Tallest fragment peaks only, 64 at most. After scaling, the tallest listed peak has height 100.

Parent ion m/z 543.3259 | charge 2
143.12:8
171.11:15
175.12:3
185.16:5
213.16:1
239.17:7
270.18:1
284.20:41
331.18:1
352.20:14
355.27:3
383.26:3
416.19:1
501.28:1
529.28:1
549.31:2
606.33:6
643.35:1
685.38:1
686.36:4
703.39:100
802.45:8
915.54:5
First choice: GILVPGGFGIR - 0.99
Theoretical neutral mass: 1084.6393 Da | Precursor error: -1.9 ppm | Intensity explained: 94% | Bonds covered: 6 of 10 | Protein match: CTP synthase 2 (CTPS2, Q9NRF8) | Observed mass: 1084.637 Da
Peak assignments: 175.12 (y1), 549.31 (y5), 606.33 (y6), 703.39 (y7), 352.20 (y7^2+), 802.45 (y8), 915.54 (y9), 171.11 (b2), 284.20 (b3), 383.26 (b4), 686.36 (y7-NH3), 143.12 (a2), 355.27 (a4), 185.16 (internal-LV-CO), 213.16 (internal-LV), 416.19 (internal-PGGFG), 529.28 (internal-PGGFGI)

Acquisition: Species: Homo sapiens. Fragmentation | HCD.